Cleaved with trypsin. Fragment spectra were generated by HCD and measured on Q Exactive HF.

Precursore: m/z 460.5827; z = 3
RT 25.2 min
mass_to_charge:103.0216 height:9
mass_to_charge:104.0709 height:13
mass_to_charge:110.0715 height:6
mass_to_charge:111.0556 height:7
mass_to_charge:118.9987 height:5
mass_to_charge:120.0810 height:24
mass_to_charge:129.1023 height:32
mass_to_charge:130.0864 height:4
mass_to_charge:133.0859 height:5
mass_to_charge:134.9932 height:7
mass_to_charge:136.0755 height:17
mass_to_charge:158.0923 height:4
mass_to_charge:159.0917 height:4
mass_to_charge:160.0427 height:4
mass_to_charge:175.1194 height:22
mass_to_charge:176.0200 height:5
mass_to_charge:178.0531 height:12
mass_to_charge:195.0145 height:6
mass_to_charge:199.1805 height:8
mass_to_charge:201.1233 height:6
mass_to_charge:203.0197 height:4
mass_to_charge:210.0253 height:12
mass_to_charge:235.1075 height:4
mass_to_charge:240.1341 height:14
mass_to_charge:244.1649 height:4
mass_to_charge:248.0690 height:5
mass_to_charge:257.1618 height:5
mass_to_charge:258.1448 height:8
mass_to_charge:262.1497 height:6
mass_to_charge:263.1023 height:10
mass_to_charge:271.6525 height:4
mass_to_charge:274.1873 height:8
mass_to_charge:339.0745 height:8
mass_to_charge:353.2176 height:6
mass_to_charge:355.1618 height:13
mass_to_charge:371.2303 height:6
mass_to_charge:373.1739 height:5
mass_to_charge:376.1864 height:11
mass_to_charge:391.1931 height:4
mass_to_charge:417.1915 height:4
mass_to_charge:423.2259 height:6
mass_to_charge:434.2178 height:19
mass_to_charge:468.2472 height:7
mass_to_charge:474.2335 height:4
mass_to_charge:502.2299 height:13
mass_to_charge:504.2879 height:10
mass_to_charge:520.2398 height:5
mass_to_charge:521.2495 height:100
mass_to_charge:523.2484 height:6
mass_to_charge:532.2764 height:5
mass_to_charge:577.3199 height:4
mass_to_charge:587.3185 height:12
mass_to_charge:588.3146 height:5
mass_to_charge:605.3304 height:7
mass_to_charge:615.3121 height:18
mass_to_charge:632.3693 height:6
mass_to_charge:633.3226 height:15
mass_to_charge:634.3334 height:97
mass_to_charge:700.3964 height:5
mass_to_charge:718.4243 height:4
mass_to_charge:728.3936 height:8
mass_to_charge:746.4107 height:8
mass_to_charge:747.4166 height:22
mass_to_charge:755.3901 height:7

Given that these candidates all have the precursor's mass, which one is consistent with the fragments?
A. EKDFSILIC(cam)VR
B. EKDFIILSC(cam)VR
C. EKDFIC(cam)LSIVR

B, EKDFIILSC(cam)VR. Ion types: b and y; matched: 7 for A, 12 for B and 8 for C.

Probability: 0.99
Annotated peaks: immonium F 120.0810, y1-NH3 158.0923, y1 175.1194, internal LS 201.1233, internal DF-CO 235.1075, b2-H2O 240.1341, internal SC(cam) 248.0690, y2-NH3 257.1618, b2 258.1448, internal DF 263.1023, y2 274.1873, b3-H2O 355.1618, b3 373.1739, internal DFI 376.1864, y3-NH3 417.1915, y3 434.2178, b4-H2O 502.2299, y8(2+) 504.2879, b4 520.2398, y4 521.2495, a5 605.3304, b5-H2O 615.3121, b5 633.3226, y5 634.3334, b6-H2O 728.3936, b6 746.4107, y6 747.4166